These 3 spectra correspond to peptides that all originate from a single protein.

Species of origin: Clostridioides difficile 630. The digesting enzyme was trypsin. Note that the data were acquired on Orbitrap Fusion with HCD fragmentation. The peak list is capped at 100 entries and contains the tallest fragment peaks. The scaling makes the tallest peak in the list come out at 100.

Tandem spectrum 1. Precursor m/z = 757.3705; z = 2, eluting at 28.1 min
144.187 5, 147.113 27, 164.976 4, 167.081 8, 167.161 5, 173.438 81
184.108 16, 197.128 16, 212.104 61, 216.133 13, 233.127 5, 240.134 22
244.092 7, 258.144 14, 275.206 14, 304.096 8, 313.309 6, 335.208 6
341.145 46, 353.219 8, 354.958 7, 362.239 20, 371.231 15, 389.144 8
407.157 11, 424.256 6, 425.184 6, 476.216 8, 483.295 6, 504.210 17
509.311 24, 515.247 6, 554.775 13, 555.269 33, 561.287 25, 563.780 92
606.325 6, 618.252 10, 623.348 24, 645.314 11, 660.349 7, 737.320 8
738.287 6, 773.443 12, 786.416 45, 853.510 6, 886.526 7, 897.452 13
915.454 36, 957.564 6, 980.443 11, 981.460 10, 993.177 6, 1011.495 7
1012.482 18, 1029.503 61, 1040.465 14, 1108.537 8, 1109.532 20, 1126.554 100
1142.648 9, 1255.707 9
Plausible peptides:
#1 (pyro)-QIYPNEYNFSKK, near certain
Matched peaks:
147.113 y1
184.108 int PN-CO
197.128 a2
212.104 int PN
216.133 int SK
244.092 int NE
275.206 y2
341.145 int PNE
362.239 y3
389.144 int NEY-H2O
407.157 int NEY
425.184 int YNF
504.210 int YPNE
509.311 y4
515.247 y8++
554.775 y9-H2O++
555.269 y9-NH3++
563.780 y9++
606.325 y5-NH3
618.252 int PNEYN
623.348 y5
645.314 y10++
786.416 y6
897.452 y7-H2O
915.454 y7
1011.495 y8-H2O
1012.482 y8-NH3
1029.503 y8
1108.537 y9-H2O
1109.532 y9-NH3
1126.554 y9
Apparently also in the isolation window: EKIANAILVGDIEK/2 at m/z 756.94, with b2 258.144, b3 371.231, y5 561.287, y7 773.443, b8 853.510, y8 886.526, y9 957.564, y11 1142.648

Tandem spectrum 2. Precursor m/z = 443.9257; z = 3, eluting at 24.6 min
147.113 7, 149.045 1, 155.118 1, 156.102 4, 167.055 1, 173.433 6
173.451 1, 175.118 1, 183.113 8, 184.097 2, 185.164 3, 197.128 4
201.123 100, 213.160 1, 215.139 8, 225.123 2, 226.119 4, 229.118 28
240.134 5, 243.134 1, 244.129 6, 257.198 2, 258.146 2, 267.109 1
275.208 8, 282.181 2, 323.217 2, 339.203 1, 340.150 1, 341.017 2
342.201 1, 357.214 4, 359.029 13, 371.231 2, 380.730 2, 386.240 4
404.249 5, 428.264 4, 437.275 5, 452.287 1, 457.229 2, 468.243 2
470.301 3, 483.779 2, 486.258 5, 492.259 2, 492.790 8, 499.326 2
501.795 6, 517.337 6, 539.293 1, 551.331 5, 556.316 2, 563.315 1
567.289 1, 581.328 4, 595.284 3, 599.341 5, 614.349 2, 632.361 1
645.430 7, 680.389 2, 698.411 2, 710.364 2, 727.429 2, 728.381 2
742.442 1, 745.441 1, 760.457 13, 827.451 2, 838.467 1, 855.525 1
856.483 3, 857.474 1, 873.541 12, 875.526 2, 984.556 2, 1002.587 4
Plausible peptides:
#1 DLVEIDKIEKK, near certain
Matched peaks:
147.113 y1
185.164 int LV-CO
201.123 a2
213.160 int LV
215.139 int EI-CO
225.123 int EI-H2O
229.118 b2
240.134 int EK-H2O
243.134 int EI
244.129 int DK
257.198 y2-H2O
258.146 int EK
275.208 y2
323.217 y5++
342.201 int LVE
357.214 int IDK
371.231 int KIE
380.730 y6++
386.240 y3-H2O
404.249 y3
428.264 y7-H2O++
437.275 y7++
457.229 b4
486.258 int EIDK
492.790 y8-H2O++
499.326 y4-H2O
501.795 y8++
517.337 y4
551.331 y9++
645.430 y5
742.442 y6-H2O
760.457 y6
855.525 y7-H2O
873.541 y7
1002.587 y8

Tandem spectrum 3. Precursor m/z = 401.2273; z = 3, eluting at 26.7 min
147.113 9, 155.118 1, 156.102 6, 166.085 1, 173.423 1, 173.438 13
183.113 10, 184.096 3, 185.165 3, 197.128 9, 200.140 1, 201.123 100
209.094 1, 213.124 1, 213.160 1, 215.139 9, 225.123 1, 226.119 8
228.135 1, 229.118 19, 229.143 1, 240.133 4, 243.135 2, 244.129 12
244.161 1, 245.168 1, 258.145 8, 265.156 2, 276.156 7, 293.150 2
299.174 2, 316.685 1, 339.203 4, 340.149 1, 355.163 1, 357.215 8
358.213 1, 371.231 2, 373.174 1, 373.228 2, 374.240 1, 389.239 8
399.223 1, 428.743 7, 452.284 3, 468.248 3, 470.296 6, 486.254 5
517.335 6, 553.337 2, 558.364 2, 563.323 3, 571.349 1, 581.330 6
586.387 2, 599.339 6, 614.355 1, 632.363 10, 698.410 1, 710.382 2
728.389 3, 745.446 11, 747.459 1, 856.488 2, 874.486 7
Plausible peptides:
#1 DLVEIDKIEK, near certain
Matched peaks:
147.113 y1
185.165 int LV-CO
201.123 a2
213.160 int LV
215.139 int EI-CO
225.123 int EI-H2O
229.118 b2
243.135 int EI
244.129 int DK
258.145 y2-H2O
276.156 y2
316.685 y5++
357.215 int IDK
371.231 y3-H2O
373.228 y6++
389.239 y3
428.743 y7-H2O++
470.296 int IDKI
486.254 int EIDK
517.335 y4
614.355 y5-H2O
632.363 y5
745.446 y6
874.486 y7

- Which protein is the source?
  Transcription antiterminator, PTS operon regulator, bglG4 (bglG4, Q184X6).

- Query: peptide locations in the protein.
  DLVEIDKIEK (37-46), DLVEIDKIEKK (37-47), QIYPNEYNFSKK (124-135).

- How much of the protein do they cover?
  Together they cover 23 out of 277 residues (8%).